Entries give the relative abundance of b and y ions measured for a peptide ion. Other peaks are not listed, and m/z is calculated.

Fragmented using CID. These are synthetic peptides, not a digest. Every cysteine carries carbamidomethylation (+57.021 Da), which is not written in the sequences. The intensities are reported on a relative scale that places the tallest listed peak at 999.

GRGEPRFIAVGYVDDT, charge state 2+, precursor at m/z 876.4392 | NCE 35
400.194 120 b(4),
492.772 10 b(9)++,
542.307 20 b(10)++,
570.817 10 b(11)++,
652.349 30 b(12)++,
653.348 20 b(6),
701.883 30 b(13)++,
741.367 20 y(13)++,
759.397 749 b(14)++,
768.341 50 y(7),
769.878 20 y(14)++,
800.416 10 b(7),
816.910 999 b(15)++,
839.378 20 y(8),
1352.684 140 y(12),
1538.749 20 y(14)

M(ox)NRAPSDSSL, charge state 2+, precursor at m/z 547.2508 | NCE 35
219.134 186 y(2),
262.086 34 b(2),
306.166 102 y(3),
394.671 85 b(7)++,
418.187 102 b(3),
421.193 85 y(4),
438.187 135 b(8)++,
473.733 85 y(9)++,
481.703 999 b(9)++,
489.224 677 b(4),
605.278 626 y(6),
673.309 85 b(6),
676.315 119 y(7),
788.336 220 b(7),
832.416 34 y(8),
875.368 271 b(8),
946.459 34 y(9),
962.400 119 b(9)

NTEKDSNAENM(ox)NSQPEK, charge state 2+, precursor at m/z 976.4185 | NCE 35
373.208 749 y(3),
473.235 83 b(4),
501.267 125 y(4),
588.299 416 y(5),
675.294 83 b(6),
682.773 42 b(12)++,
702.342 375 y(6),
789.337 166 b(7),
804.352 333 y(14)++,
849.377 125 y(7),
860.374 166 b(8),
868.873 83 y(15)++,
919.397 83 y(16)++,
963.420 749 y(8),
989.417 166 b(9),
1092.463 416 y(9),
1103.460 83 b(10),
1163.500 208 y(10),
1250.495 166 b(11),
1277.543 42 y(11),
1364.575 999 y(12),
1479.602 624 y(13),
1579.629 666 b(14),
1607.697 125 y(14)

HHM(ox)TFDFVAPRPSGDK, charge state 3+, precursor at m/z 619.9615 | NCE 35
275.125 186 b(2),
378.704 68 y(7)++,
393.155 102 b(6)++,
406.193 17 y(4),
414.222 85 y(8)++,
463.756 68 y(9)++,
466.690 254 b(7)++,
503.246 51 y(5),
516.224 203 b(8)++,
523.208 17 b(4),
537.291 999 y(10)++,
551.742 51 b(9)++,
594.804 68 y(11)++,
600.269 51 b(10)++,
668.338 34 y(12)++,
670.277 17 b(5),
678.319 51 b(11)++,
718.862 220 y(13)++,
756.400 390 y(7),
785.304 373 b(6),
792.380 728 y(14)++,
798.872 34 b(14)++,
827.437 305 y(8),
856.386 441 b(15)++,
860.909 254 y(15)++,
926.505 85 y(9),
932.372 136 b(7),
1031.440 34 b(8),
1073.574 51 y(10),
1102.477 34 b(9)